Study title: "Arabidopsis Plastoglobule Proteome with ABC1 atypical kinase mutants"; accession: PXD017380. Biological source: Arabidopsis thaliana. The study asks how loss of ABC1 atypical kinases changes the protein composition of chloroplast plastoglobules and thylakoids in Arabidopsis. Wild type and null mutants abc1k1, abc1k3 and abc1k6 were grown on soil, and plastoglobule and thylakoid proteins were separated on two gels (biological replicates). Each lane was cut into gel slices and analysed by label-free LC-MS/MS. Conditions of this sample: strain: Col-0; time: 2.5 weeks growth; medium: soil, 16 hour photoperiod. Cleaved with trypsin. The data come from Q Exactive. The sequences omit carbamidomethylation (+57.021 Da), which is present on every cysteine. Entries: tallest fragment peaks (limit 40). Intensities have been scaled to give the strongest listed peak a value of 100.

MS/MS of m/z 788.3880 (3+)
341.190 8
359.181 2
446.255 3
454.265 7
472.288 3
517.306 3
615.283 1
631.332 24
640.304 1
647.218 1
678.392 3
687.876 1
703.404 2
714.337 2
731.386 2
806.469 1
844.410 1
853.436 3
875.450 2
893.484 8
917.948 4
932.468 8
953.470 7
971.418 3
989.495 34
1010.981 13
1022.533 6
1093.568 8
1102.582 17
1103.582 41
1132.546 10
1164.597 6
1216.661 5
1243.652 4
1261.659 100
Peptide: VGSVDAEEDSIPAAESQFEVRK [0.99]
Modifications: none
Formula: C100H159N27O39
Theoretical neutral mass: 2362.1288 Da
Precursor error: +5.6 ppm
Cleavages seen: 13 of 21
Observed mass: 2362.142 Da
Order not shown by the fragments: G2-V4, E8-D9, S16-Q17, F18-K22
Explained peaks:
m/z 1261.659: y11
m/z 631.332: y11^2+
m/z 1010.981: y18^2+
m/z 1132.546: y21^2+
m/z 1093.568: y9
m/z 893.484: y7
m/z 953.470: y17^2+
m/z 1164.597: y10
m/z 1022.533: y8
m/z 917.948: y16^2+
m/z 1243.652: y11-H2O
m/z 678.392: y5
m/z 853.436: y15^2+
m/z 731.386: y13^2+
m/z 687.876: y12^2+
m/z 844.410: y15-H2O^2+
m/z 640.304: b7-H2O